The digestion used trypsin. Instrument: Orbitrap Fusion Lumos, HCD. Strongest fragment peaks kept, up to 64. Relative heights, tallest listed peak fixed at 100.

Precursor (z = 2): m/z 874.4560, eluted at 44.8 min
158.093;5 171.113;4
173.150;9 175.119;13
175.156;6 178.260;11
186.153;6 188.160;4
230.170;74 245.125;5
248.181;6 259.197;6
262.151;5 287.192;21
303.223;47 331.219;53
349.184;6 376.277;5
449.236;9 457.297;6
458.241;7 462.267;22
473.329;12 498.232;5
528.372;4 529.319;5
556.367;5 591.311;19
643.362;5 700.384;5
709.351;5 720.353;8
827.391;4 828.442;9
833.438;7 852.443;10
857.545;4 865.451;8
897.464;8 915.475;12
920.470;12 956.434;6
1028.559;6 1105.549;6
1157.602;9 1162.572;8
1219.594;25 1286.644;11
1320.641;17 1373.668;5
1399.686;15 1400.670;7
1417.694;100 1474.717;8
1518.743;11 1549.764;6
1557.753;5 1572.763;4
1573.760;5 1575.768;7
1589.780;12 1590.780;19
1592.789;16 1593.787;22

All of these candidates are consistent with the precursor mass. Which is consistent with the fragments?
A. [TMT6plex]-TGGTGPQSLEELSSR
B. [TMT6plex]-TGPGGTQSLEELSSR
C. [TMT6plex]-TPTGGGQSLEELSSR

C, sequence [TMT6plex]-TPTGGGQSLEELSSR. The b and y ions that match come to 18 for A, 18 for B and 23 for C.

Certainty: firm, 99%
Matched peaks:
158.093	y1-NH3
175.119	y1
230.170	whole tag
245.125	y2-NH3
262.151	y2
303.223	a1
331.219	b1
349.184	y3
462.267	y4
498.232	int PTGGGQ
529.319	b3
591.311	y5
643.362	b5
700.384	b6
709.351	y14^2
720.353	y6
828.442	b7
833.438	y7
865.451	prec-H2O^2
897.464	b8-H2O
915.475	b8
920.470	y8
1028.559	b9
1105.549	y10
1157.602	b10
1162.572	y11
1219.594	y12
1286.644	b11
1320.641	y13
1399.686	y14-H2O
1400.670	y14-NH3
1417.694	y14